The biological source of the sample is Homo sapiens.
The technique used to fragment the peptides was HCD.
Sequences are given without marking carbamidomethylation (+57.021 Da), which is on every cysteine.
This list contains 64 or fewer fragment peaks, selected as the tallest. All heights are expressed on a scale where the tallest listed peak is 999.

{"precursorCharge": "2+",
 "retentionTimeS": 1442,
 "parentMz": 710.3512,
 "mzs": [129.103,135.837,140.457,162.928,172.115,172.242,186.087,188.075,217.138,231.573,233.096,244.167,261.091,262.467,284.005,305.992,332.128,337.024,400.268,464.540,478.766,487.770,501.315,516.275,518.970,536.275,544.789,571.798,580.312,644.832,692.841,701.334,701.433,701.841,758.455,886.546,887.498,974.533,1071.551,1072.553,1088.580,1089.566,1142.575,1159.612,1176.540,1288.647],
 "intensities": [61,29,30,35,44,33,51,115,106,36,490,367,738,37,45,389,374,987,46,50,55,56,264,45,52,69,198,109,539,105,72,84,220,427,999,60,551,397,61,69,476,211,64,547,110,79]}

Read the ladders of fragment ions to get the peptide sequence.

Precursor record: m/z 710.3512 | charge 2+ | neutral mass 1418.688 Da.

The y-ion series, read from the C-terminus, with a start of 19.018 (water plus a proton):
y2 244.167: +225.149 = a gap that may be K + P (this step gives no order)
y3 400.268: +156.101 = R
y4 501.315: +101.047 = T
y6 701.433: +200.118 = a gap that may be L/I + S, or T + V (this step gives no order)
y7 758.455: +57.022 = G
y8 887.498: +129.043 = E
y9 974.533: +87.035 = S
y10 1088.580: +114.047 = N
y11 1159.612: +71.032 = A
y12 1288.647: +129.035 = E
What remains between the final y ion and the whole peptide (MH+)? 131.05 = M

b fragments, read from the N-terminus, starting with one proton (1.007):
b2 261.091: +260.084 = a gap that may be E + M (this step gives no order)
b3 332.128: +71.037 = A
b? 1176.540: +844.412 = a gap of unknown composition
Step from the last b ion to MH+ less water: 225.14 = a gap that may be K + P (this step gives no order)

These singly charged ions give only part of the sequence: MEANSEG[200.118]TR[225.149].

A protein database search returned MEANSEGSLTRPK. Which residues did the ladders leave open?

200.118: SL, 200.116 by calculation
225.149: PK, 225.148 by calculation
Total: 1418.682 Da calculated, 1418.688 Da from the precursor.

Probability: 0.99
Peak annotations: y(2)+ at 244.17, y(3)+ at 400.27, y(4)+ at 501.32, y(6)+ at 701.43, y(7)+ at 758.46, y(8)+ at 887.50, y(9)+ at 974.53, y(9)++ at 487.77, y(10)+ at 1088.58, y(10)++ at 544.79, y(11)+ at 1159.61, y(11)++ at 580.31, y(12)+ at 1288.65, y(12)++ at 644.83, b(2)+ at 261.09, b(3)+ at 332.13, b(11)+ at 1176.54, y(1)-H2O+ at 129.10, y(9)-H2O++ at 478.77, y(10)-NH3+ at 1071.55, y(10)-NH3++ at 536.28, y(11)-NH3+ at 1142.58, y(11)-NH3++ at 571.80, a(2)+ at 233.10, p-NH3++ at 701.84, int AN at 186.09, y(10)-NH3+ isotope at 1072.55